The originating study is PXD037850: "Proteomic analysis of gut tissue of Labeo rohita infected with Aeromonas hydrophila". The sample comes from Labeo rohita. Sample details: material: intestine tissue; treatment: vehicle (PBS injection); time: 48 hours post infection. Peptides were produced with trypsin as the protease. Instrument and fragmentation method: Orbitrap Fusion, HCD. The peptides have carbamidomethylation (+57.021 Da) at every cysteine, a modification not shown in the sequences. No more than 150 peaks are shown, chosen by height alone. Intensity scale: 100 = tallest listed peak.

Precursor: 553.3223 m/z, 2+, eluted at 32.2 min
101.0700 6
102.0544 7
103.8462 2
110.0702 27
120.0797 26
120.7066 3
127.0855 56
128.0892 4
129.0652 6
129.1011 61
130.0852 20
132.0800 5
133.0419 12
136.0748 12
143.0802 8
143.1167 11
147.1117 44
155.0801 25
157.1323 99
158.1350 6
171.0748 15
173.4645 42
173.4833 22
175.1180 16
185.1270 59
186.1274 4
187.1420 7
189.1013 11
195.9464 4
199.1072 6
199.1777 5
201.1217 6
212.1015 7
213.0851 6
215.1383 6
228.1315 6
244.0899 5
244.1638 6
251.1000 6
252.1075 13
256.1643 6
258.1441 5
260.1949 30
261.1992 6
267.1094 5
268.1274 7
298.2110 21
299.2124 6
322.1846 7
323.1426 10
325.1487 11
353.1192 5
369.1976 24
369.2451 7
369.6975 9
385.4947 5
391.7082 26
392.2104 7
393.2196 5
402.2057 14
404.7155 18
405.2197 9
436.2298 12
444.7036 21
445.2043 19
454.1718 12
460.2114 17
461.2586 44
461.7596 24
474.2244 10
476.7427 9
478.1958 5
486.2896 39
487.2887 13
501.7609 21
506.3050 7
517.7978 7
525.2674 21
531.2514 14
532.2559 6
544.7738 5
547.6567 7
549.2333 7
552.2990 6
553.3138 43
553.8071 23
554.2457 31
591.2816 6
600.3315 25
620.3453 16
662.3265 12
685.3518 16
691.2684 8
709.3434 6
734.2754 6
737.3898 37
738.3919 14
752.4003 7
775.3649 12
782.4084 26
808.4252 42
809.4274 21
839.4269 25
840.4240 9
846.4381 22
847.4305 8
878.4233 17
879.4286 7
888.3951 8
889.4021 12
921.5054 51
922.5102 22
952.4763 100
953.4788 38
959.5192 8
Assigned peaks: 147.1117 is y1 +K, 260.1949 is y2 +I, 486.2896 is y4 +PE, 600.3315 is y5 +N, 737.3898 is y6 +H, 369.1976 is y6++, 808.4252 is y7 +A, 404.7155 is y7++, 921.5054 is y8 +L, 461.2586 is y8++, 517.7978 is y9++ +I, 185.1270 is b2 +AI, 298.2110 is b3 +L, 369.2451 is b4 +A, 506.3050 is b5 +H, 620.3453 is b6 +N, 846.4381 is b8 +PE, 959.5192 is b9 +I, 129.1011 is y1-H2O, 130.0852 is y1-NH3, 157.1323 is a2, 553.3138 is p++, 212.1015 is internal NP, 252.1075 is internal HN, 322.1846 is internal LAH, 323.1426 is internal AHN, 436.2298 is internal LAHN, 102.0544 is E immonium, 110.0702 is H immonium, 158.1350 is a2 iso1, 261.1992 is y2 iso1, 299.2124 is b3 iso1, 369.6975 is y6++ iso1, 405.2197 is y7++ iso1, 461.7596 is y8++ iso1, 487.2887 is y4 iso1, 738.3919 is y6 iso1, 809.4274 is y7 iso1, 922.5102 is y8 iso1
Ranking:
1) AILAHNPEIK, high
Elemental formula: C50H84N14O14; Monoisotopic mass: 1104.6291 Da; Share of listed intensity explained: 48%; Backbone bonds with an ion: 8 of 9